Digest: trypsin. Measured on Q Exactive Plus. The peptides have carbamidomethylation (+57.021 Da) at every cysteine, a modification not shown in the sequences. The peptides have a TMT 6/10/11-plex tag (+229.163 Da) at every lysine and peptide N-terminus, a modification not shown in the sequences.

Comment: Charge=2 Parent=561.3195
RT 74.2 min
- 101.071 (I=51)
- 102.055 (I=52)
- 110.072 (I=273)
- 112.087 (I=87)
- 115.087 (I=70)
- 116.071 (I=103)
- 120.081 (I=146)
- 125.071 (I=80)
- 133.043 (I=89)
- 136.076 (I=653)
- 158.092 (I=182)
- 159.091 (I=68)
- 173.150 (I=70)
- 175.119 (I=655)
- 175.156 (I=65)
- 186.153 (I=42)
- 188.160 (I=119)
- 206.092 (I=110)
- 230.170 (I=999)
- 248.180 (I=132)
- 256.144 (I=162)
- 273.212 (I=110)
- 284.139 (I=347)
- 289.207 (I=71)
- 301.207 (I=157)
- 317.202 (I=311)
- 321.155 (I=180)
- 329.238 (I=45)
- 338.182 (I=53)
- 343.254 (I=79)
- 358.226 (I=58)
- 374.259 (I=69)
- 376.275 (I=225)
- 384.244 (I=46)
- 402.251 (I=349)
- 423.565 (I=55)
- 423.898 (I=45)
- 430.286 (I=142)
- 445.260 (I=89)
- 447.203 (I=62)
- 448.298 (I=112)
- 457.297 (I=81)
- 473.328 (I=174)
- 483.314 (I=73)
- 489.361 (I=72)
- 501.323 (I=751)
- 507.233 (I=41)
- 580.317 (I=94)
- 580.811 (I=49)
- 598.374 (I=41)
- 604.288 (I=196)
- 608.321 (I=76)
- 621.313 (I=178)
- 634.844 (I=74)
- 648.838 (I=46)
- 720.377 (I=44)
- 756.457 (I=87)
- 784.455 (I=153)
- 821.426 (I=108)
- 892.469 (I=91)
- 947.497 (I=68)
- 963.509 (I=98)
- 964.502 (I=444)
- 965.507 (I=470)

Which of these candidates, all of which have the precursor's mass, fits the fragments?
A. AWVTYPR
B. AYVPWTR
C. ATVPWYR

Option: C; peptide: ATVPWYR. How many b and y ions match? 3 for A, 3 for B and 10 for C.

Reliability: 99%
Annotation:
  112.087 imm(R-NH3)
  136.076 imm(Y)
  158.092 y_1-NH3
  159.091 imm(W)
  175.119 y_1
  230.170 tag ion
  256.144 internal-PW-CO
  273.212 a_1
  284.139 internal-PW
  301.207 b_1
  321.155 y_2-NH3
  338.182 y_2
  374.259 a_2
  384.244 b_2-H2O
  402.251 b_2
  447.203 internal-PWY
  473.328 a_3
  483.314 b_3-H2O
  501.323 b_3
  507.233 y_3-NH3
  598.374 b_4
  604.288 y_4-NH3
  621.313 y_4
  720.377 y_5
  756.457 a_5
  784.455 b_5
  821.426 y_6